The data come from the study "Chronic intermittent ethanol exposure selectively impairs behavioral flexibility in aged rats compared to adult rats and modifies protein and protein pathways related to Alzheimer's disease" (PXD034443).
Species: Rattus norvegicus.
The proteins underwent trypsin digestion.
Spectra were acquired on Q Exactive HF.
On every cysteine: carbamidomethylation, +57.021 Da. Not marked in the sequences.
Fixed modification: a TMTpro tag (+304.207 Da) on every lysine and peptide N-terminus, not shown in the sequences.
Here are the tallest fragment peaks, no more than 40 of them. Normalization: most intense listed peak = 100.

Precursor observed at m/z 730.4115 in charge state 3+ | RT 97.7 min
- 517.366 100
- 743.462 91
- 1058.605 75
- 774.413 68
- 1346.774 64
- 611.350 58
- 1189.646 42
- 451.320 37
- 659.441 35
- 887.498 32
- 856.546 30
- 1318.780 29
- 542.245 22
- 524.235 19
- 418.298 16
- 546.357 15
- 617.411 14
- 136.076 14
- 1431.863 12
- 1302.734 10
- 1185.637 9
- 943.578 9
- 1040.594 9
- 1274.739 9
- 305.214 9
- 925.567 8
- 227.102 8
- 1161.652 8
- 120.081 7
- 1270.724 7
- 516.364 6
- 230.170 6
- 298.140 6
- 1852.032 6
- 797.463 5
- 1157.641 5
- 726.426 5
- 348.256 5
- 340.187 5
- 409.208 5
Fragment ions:
* 136.08 = imm Y
* 227.10 = int. PE
* 305.21 = cleaved tag
* 340.19 = int. PEL
* 418.30 = b1+
* 451.32 = y1+
* 517.37 = b2+
* 542.25 = int. PELSD
* 611.35 = y2+
* 743.46 = b4+
* 774.41 = y3+
* 856.55 = b5+
* 887.50 = y4+
* 925.57 = b6-H2O+
* 943.58 = b6+
* 1040.59 = b7-H2O+
* 1058.61 = b7+
* 1161.65 = a8+
* 1189.65 = b8+
* 1274.74 = a9+
* 1302.73 = b9+
Putative IDs: {"LVPELSDMIIYCK": "secure"}
Precursor error: -0.3 ppm | Matched intensity: 72% | Source protein: 1-phosphatidylinositol 4,5-bisphosphate phosphodiesterase delta-1 (Plcd1, P10688) | Protein positions: 488-500 | Neutral mass: 2188.213 Da